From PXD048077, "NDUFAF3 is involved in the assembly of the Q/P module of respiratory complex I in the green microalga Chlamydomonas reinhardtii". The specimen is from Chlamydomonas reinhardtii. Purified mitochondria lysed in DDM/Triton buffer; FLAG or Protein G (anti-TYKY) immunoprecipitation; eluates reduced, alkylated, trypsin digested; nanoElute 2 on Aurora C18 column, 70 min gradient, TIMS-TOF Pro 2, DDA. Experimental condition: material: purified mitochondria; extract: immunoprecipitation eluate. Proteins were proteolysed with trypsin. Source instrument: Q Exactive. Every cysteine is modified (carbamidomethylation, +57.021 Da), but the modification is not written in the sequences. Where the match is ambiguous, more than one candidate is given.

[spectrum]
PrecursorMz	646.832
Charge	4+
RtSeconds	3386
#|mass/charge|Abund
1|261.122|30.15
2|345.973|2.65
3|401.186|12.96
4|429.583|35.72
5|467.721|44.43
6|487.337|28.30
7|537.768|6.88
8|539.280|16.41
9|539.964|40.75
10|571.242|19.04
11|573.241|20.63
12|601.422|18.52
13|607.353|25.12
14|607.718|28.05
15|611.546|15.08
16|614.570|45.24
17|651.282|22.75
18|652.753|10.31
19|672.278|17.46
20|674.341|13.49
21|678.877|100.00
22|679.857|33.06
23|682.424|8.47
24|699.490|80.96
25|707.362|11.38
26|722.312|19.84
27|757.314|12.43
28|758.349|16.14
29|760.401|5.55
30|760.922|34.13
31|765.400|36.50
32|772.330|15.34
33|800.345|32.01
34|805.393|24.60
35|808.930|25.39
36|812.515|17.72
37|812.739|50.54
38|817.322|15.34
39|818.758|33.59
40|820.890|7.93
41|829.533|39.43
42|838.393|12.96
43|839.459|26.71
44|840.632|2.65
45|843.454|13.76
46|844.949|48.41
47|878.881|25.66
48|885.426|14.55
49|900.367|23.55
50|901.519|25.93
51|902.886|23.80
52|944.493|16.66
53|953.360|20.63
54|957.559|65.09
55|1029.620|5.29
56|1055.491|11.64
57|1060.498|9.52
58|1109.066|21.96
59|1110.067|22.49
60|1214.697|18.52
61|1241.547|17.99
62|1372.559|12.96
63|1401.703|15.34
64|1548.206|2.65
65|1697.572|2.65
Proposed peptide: MPDFAHTPAPYSGPSAEEVIALRK
Confidence: 90%
Alternatives: -
Formula: C116H178N30O35S | Calculated mass: 2583.2792 Da | Matched intensity: 24% | Source protein: alanine--glyoxylate transaminase (CHLRE_03g182800v5, A0A2K3DXV2) | Measured neutral mass: 2583.299 Da | Order taken from the database: M1-T7, P8-A9, S12-A16, V19-I20, A21-K24
Fragment matches: 487.337 y4 | 678.877 y13++ | 699.490 y6 | 760.401 y14++ | 800.345 b7 | 808.930 y15++ | 878.881 b17++ | 957.559 y8